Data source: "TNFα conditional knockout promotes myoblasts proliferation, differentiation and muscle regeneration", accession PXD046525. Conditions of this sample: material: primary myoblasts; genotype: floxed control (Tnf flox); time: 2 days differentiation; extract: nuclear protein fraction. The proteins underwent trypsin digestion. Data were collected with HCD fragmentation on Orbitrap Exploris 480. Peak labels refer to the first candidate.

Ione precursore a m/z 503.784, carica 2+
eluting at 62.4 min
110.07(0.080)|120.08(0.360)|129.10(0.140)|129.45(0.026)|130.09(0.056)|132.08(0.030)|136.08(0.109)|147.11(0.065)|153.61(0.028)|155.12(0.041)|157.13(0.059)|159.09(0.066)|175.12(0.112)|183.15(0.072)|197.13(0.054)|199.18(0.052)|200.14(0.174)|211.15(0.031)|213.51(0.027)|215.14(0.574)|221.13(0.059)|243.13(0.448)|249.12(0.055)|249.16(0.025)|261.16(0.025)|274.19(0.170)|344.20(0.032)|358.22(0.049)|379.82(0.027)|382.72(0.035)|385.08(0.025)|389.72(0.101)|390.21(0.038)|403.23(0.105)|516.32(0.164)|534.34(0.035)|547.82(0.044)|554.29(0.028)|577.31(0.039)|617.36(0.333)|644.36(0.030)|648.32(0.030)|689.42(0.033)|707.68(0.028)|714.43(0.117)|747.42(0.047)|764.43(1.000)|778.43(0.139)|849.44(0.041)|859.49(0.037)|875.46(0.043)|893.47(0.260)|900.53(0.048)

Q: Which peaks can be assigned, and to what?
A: 175.12 = y1 +R, 274.19 = y2 +V, 403.23 = y3 +E, 516.32 = y4 +L, 617.36 = y5 +T, 764.43 = y6 +F, 382.72 = y6^2, 893.47 = y7 +E, 243.13 = b2 +LE, 875.46 = y7-H2O, 215.14 = a2, 221.13 = int. FT-CO, 249.12 = int. FT, 120.08 = imm(F)

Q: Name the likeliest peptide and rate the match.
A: LEFTLEVR
Certainty: very high, 99%
Could also be: n/a